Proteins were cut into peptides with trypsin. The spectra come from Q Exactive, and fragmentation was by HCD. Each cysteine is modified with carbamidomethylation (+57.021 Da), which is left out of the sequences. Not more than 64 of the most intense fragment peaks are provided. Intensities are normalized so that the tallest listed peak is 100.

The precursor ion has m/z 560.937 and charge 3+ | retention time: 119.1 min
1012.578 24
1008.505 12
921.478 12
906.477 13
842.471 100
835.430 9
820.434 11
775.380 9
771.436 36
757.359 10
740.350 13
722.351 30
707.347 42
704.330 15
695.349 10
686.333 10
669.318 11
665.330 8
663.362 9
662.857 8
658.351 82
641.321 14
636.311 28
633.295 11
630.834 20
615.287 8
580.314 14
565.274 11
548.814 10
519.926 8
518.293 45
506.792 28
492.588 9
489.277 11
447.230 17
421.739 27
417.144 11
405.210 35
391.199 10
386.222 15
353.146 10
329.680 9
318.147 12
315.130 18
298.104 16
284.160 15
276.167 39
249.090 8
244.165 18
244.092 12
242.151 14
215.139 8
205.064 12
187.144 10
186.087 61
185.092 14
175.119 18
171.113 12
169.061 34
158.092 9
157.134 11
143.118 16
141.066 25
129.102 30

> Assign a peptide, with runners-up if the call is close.
1. (+42.01)-ANETM(+15.99)GIALGM(+15.99)IETR, very strong, 99%

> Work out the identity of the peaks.
842.471 y8-CH4SO
658.351 y6-CH4SO
518.293 y4
276.167 y2
771.436 y7-CH4SO
405.210 y3
722.351 y6
1012.578 y10-CH4SO
175.119 y1
906.477 y8
835.430 y7
158.092 y1-NH3
665.330 y5